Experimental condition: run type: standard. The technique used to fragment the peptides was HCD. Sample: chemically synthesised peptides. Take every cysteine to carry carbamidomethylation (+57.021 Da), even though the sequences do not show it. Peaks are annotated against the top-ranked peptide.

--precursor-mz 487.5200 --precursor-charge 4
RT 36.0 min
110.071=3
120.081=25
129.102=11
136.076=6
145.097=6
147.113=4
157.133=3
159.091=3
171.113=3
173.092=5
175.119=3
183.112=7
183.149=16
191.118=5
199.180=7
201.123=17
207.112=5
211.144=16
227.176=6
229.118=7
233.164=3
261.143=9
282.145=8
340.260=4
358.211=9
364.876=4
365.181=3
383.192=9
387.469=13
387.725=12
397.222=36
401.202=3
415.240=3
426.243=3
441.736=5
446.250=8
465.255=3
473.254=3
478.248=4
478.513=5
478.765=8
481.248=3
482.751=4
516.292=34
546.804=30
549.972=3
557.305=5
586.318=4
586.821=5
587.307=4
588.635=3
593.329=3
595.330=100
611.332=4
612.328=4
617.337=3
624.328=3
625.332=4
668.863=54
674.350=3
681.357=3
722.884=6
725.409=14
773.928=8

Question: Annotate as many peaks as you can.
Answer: 110.071: imm. H, 120.081: imm. F, 145.097: internal-AT-CO, 171.113: internal-VA, 173.092: internal-AT, 175.119: y1, 183.149: internal-PL-CO, 201.123: a2, 211.144: internal-PL, 229.118: b2, 282.145: b3-H2O, 358.211: internal-PLF, 364.876: y10^3, 383.192: b4-H2O, 397.222: y11^3, 401.202: b4, 441.736: y8^2, 446.250: y12^3, 516.292: y14^3, 546.804: y10^2, 549.972: y15^3, 586.821: y11-NH3^2, 593.329: b6-H2O, 595.330: y11^2, 611.332: b6, 668.863: y12^2, 725.409: y13^2, 773.928: y14^2

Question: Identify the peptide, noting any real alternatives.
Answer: EVATPLFPPLHTGRAGQR (confident)

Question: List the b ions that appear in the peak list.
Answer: b2, b4 and b6.

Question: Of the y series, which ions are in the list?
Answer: y1, y8, y10, y11, y12, y13, y14 and y15.

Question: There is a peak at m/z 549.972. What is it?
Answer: Ion y15^3 is the peak at m/z 549.972: the last 15 residues (TPLFPPLHTGRAGQR), charge 3+.

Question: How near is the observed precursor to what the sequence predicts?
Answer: Calculated m/z: 487.5194; error: +1.2 ppm.